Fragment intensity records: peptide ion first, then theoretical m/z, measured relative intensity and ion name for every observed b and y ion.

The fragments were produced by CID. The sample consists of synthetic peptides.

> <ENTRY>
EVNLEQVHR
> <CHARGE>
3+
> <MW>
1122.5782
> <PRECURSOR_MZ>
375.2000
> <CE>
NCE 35
#	Ion m/z	relative abundance	label
1	156.593	1	y2++
2	175.119	1	y1
3	206.127	1	y3++
4	229.118	1	b2
5	270.156	8	y4++
6	312.178	1	y2
7	334.677	100	y5++
8	343.161	1	b3
9	391.219	16	y6++
10	411.246	3	y3
11	448.241	26	y7++
12	456.245	1	b4
13	475.241	1	b8++
14	497.775	1	y8++
15	539.305	1	y4
16	585.288	1	b5
17	668.347	1	y5
18	713.346	1	b6
//

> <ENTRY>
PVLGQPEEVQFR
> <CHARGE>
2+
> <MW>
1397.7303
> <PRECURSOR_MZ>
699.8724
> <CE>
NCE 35
#	Ion m/z	relative abundance	label
1	197.128	1	b2
2	310.213	7	b3
3	322.187	2	y2
4	367.234	2	b4
5	404.203	1	y6++
6	450.246	10	y3
7	452.730	2	y7++
8	495.293	23	b5
9	516.759	1	y8++
10	545.270	1	y9++
11	549.314	6	y4
12	592.345	1	b6
13	601.812	10	y10++
14	651.346	1	y11++
15	678.357	3	y5
16	721.388	1	b7
17	807.400	2	y6
18	850.430	2	b8
19	904.452	100	y7
20	949.499	2	b9
21	1032.511	6	y8
22	1077.557	1	b10
23	1089.532	21	y9
24	1202.616	15	y10
25	1224.626	1	b11
26	1301.685	1	y11
//

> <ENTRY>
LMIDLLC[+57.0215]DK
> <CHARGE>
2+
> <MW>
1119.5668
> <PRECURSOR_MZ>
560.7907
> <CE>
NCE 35
#	Ion m/z	relative abundance	label
1	245.132	25	b2
2	262.140	1	y2
3	268.131	1	y4++
4	324.673	1	y5++
5	358.216	5	b3
6	422.170	15	y3
7	438.728	5	y7++
8	473.243	8	b4
9	504.249	3	y8++
10	535.254	17	y4
11	586.327	8	b5
12	648.339	9	y5
13	699.411	10	b6
14	763.365	36	y6
15	859.442	3	b7
16	876.450	100	y7
17	974.469	2	b8
18	1007.490	4	y8
//

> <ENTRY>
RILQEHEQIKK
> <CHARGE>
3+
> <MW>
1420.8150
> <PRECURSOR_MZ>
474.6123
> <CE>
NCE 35
#	Ion m/z	relative abundance	label
1	138.108	1	y2++
2	147.113	7	y1
3	192.142	1	b3++
4	256.171	1	b4++
5	270.192	1	b2
6	275.208	3	y2
7	320.692	1	b5++
8	323.200	1	y5++
9	383.277	8	b3
10	388.292	2	y3
11	389.222	21	b6++
12	391.730	15	y6++
13	453.743	22	b7++
14	456.251	6	y7++
15	511.335	8	b4
16	516.350	4	y4
17	517.773	100	b8++
18	520.280	1	y8++
19	574.315	42	b9++
20	633.364	2	y10++
21	638.362	46	b10++
22	640.378	20	b5
23	645.393	10	y5
24	777.437	5	b6
25	782.452	2	y6
26	906.479	4	b7
27	911.495	1	y7
28	1034.538	4	b8
29	1039.553	1	y8
30	1147.622	3	b9
31	1152.637	1	y9
//

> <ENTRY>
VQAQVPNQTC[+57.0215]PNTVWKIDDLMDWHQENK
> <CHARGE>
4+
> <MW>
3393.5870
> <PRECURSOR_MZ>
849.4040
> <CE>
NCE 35
#	Ion m/z	relative abundance	label
1	259.632	1	y4++
2	261.156	1	y2
3	281.137	1	y6+++
4	299.171	9	b3
5	328.162	4	y5++
6	363.159	1	y8+++
7	390.198	2	y3
8	400.854	1	y9+++
9	421.201	3	y6++
10	427.230	11	b4
11	439.196	2	y10+++
12	477.538	1	y11+++
13	518.257	3	y4
14	526.298	32	b5
15	544.235	2	y8++
16	557.931	1	y13+++
17	600.777	10	y9++
18	619.958	2	y14+++
19	623.351	1	b6
20	652.981	1	y15+++
21	655.316	3	y5
22	658.290	4	y10++
23	686.663	2	y16+++
24	724.677	1	y17+++
25	737.394	1	b7
26	757.028	13	y18+++
27	772.346	2	y12++
28	810.372	12	y19+++
29	836.393	5	y13++
30	841.395	11	y6
31	865.453	2	b8
32	886.741	5	y21+++
33	924.755	8	y22+++
34	926.462	2	b16++
35	929.433	3	y14++
36	956.422	8	y7
37	959.786	8	b24+++
38	966.500	4	b9
39	978.967	2	y15++
40	983.004	2	b17++
41	990.129	100	y24+++
42	1002.473	3	b25+++
43	1029.491	2	y16++
44	1032.815	31	y25+++
45	1056.494	63	y26+++
46	1086.513	2	y17++
47	1087.463	2	y8
48	1098.031	5	b19++
49	1099.180	5	y27+++
50	1126.531	6	b10
51	1135.039	35	y18++
52	1154.573	2	b20++
53	1200.547	4	y9
54	1215.054	8	y19++
55	1220.093	1	b21++
56	1223.584	1	b11
57	1265.578	8	y20++
58	1315.574	2	y10
59	1329.607	3	y21++
60	1337.627	1	b12
61	1386.629	1	y22++
62	1430.600	1	y11
63	1435.155	15	y23++
64	1438.674	1	b13
65	1537.743	1	b14
66	1543.685	1	y12
67	1548.719	1	y25++
68	1567.727	1	b26++
69	1624.748	1	b27++
70	1857.859	1	y14
//

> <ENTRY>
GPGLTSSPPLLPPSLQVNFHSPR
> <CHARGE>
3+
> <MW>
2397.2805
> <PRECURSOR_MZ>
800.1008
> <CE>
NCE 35
#	Ion m/z	relative abundance	label
1	248.635	1	y4++
2	272.172	1	y2
3	322.169	1	y5++
4	325.187	5	b4
5	359.204	4	y3
6	379.191	1	y6++
7	426.235	6	b5
8	428.725	1	y7++
9	492.754	1	y8++
10	496.263	3	y4
11	513.267	4	b6
12	549.296	1	y9++
13	592.812	1	y10++
14	600.299	17	b7
15	641.339	2	y11++
16	643.331	2	y5
17	689.865	100	y12++
18	697.352	2	b8
19	746.407	7	y13++
20	757.374	5	y6
21	802.949	1	y14++
22	851.475	15	y15++
23	856.442	4	y7
24	907.488	3	b10
25	984.501	8	y8
26	987.034	62	y18++
27	1020.549	25	b20++
28	1020.572	25	b11
29	1064.065	3	b21++
30	1094.100	3	y20++
31	1097.585	1	y9
32	1112.592	2	b22++
33	1117.625	1	b12
34	1184.617	1	y10
35	1214.678	1	b13
36	1281.670	4	y11
37	1301.710	1	b14
38	1378.723	26	y12
39	1414.794	1	b15
40	1491.807	1	y13
41	1542.853	1	b16
42	1604.891	1	y14
43	1701.943	1	y15
44	1755.964	1	b18
45	1798.996	1	y16
46	1886.028	1	y17
47	1903.032	1	b19
48	1973.060	1	y18
//

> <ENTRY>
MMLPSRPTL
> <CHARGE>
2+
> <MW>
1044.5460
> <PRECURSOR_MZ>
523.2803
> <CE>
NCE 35
#	Ion m/z	relative abundance	label
1	233.150	1	y2
2	263.088	44	b2
3	287.171	1	y5++
4	330.202	3	y3
5	335.698	5	y6++
6	376.172	50	b3
7	392.240	33	y7++
8	407.209	2	b7++
9	457.733	37	b8++
10	457.760	37	y8++
11	473.225	6	b4
12	486.303	4	y4
13	560.257	1	b5
14	573.336	4	y5
15	670.388	100	y6
16	716.358	4	b6
17	783.472	32	y7
18	813.411	1	b7
19	914.459	7	b8
20	914.513	7	y8
//

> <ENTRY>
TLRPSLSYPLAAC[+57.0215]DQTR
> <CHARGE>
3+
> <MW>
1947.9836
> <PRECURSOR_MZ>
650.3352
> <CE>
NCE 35
#	Ion m/z	relative abundance	label
1	215.139	1	b2
2	276.167	7	y2
3	340.145	3	y5++
4	371.240	3	b3
5	375.664	5	y6++
6	404.225	6	y3
7	411.182	8	y7++
8	459.756	15	b8++
9	467.724	1	y8++
10	468.293	1	b4
11	508.282	28	b9++
12	516.251	100	y9++
13	519.252	15	y4
14	564.824	34	b10++
15	597.782	9	y10++
16	600.343	81	b11++
17	635.861	54	b12++
18	641.298	8	y11++
19	668.409	1	b6
20	679.283	36	y5
21	715.877	22	b13++
22	750.320	52	y6
23	755.441	6	b7
24	773.390	6	b14++
25	789.883	2	y14++
26	821.357	30	y7
27	837.419	18	b15++
28	887.943	15	b16++
29	918.504	56	b8
30	924.475	1	y16++
31	934.441	6	y8
32	1015.557	1	b9
33	1031.494	18	y9
34	1128.641	9	b10
35	1194.557	1	y10
36	1199.678	4	b11
37	1270.715	1	b12
38	1430.746	1	b13
//

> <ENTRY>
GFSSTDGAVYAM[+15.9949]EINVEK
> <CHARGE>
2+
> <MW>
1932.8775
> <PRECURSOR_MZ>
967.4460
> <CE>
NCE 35
#	Ion m/z	relative abundance	label
1	276.155	2	y2
2	292.129	1	b3
3	375.224	4	y3
4	379.161	1	b4
5	480.209	1	b5
6	489.267	21	y4
7	595.236	5	b6
8	602.351	7	y5
9	606.302	1	y10++
10	641.821	1	y11++
11	652.257	1	b7
12	670.332	2	y12++
13	723.294	9	b8
14	727.845	1	y13++
15	731.393	14	y6
16	778.369	3	y14++
17	821.885	2	y15++
18	822.363	27	b9
19	865.401	7	y16++
20	878.429	20	y7
21	949.466	77	y8
22	985.426	7	b10
23	1056.463	6	b11
24	1112.529	100	y9
25	1203.499	5	b12
26	1211.598	42	y10
27	1282.635	7	y11
28	1332.541	3	b13
29	1339.656	22	y12
30	1445.625	14	b14
31	1454.683	9	y13
32	1555.731	3	y14
33	1559.668	4	b15
34	1642.763	2	y15
35	1658.737	8	b16
36	1729.795	1	y16
37	1787.779	4	b17
//

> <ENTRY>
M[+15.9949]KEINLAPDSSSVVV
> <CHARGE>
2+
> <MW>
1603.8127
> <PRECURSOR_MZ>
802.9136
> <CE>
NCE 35
#	Ion m/z	relative abundance	label
1	276.138	1	b2
2	316.223	1	y3
3	403.255	1	y4
4	405.180	3	b3
5	408.718	1	b7++
6	457.244	1	b8++
7	490.287	2	y5
8	518.264	13	b4
9	558.274	3	b10++
10	577.319	5	y6
11	632.307	7	b5
12	645.306	10	b12++
13	692.346	2	y7
14	694.840	48	b13++
15	729.396	9	y14++
16	744.374	96	b14++
17	745.391	75	b6
18	789.399	90	y8
19	816.428	100	b7
20	860.436	50	y9
21	913.481	4	b8
22	973.520	8	y10
23	1028.508	8	b9
24	1087.563	14	y11
25	1115.540	4	b10
26	1200.647	1	y12
27	1202.572	1	b11
28	1289.604	5	b12
29	1329.690	1	y13
30	1388.673	13	b13
31	1457.785	1	y14
//

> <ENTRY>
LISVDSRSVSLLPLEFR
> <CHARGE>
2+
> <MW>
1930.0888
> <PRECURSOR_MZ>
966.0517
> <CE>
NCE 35
#	Ion m/z	relative abundance	label
1	314.207	1	b3
2	322.187	10	y2
3	413.276	1	b4
4	451.230	1	y3
5	479.272	1	b9++
6	528.303	1	b5
7	564.314	1	y4
8	579.330	1	b11++
9	615.335	1	b6
10	658.888	1	y11++
11	661.367	15	y5
12	702.404	100	y12++
13	759.917	2	y13++
14	771.436	3	b7
15	774.451	5	y6
16	805.462	1	b15++
17	809.452	2	y14++
18	852.968	2	y15++
19	858.468	2	b8
20	878.996	1	b16++
21	887.535	4	y7
22	909.510	2	y16++
23	957.536	20	b9
24	974.567	6	y8
25	1044.568	3	b10
26	1073.635	4	y9
27	1157.652	6	b11
28	1160.667	10	y10
29	1270.737	17	b12
30	1367.789	1	b13
31	1403.801	1	y12
32	1480.873	1	b14
33	1518.828	1	y13
34	1609.916	18	b15
35	1756.984	4	b16
//

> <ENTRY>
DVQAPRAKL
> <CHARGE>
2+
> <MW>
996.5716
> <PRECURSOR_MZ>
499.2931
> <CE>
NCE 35
#	Ion m/z	relative abundance	label
1	215.103	23	b2
2	244.171	1	y4++
3	260.197	2	y2
4	292.698	1	y5++
5	328.216	2	y6++
6	331.234	2	y3
7	334.180	1	b6++
8	343.161	35	b3
9	392.245	46	y7++
10	414.198	25	b4
11	433.746	5	b8++
12	441.780	51	y8++
13	487.335	3	y4
14	511.251	1	b5
15	584.388	100	y5
16	655.425	90	y6
17	667.352	3	b6
18	738.389	5	b7
19	783.484	40	y7
20	866.484	5	b8
21	882.552	1	y8
//